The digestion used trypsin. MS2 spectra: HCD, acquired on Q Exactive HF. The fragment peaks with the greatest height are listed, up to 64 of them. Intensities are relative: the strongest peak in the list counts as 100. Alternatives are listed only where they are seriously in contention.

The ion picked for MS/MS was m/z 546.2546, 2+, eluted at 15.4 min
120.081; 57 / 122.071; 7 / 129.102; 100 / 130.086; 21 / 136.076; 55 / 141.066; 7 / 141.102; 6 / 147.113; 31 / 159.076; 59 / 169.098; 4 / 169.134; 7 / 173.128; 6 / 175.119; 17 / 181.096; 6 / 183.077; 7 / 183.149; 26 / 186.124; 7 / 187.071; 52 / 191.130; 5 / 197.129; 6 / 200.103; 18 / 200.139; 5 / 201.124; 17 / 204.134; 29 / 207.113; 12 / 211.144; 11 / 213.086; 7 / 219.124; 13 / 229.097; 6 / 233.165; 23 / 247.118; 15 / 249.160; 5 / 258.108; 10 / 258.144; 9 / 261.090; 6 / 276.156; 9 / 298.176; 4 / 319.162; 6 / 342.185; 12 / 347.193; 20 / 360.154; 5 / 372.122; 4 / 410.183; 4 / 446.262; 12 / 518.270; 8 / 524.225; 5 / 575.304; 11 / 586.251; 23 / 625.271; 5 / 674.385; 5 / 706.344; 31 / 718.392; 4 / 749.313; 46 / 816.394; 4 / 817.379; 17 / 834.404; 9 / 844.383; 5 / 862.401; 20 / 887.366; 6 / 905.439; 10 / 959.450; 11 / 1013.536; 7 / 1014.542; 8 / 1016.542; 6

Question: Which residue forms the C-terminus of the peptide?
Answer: Lysine, symbol K.

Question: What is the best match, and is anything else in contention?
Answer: {"DAAQMEVAEK": 0.99}

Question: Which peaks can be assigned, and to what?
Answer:
- 129.102: y1-H2O
- 159.076: a2
- 187.071: b2
- 706.344: y6
- 147.113: y1
- 130.086: y1-NH3
- 347.193: y3
- 817.379: y7-NH3
- 446.262: y4
- 575.304: y5
- 959.450: y9-NH3
- 905.439: y8
- 258.108: b3
- 834.404: y7
- 258.144: y2-H2O
- 276.156: y2
- 816.394: y7-H2O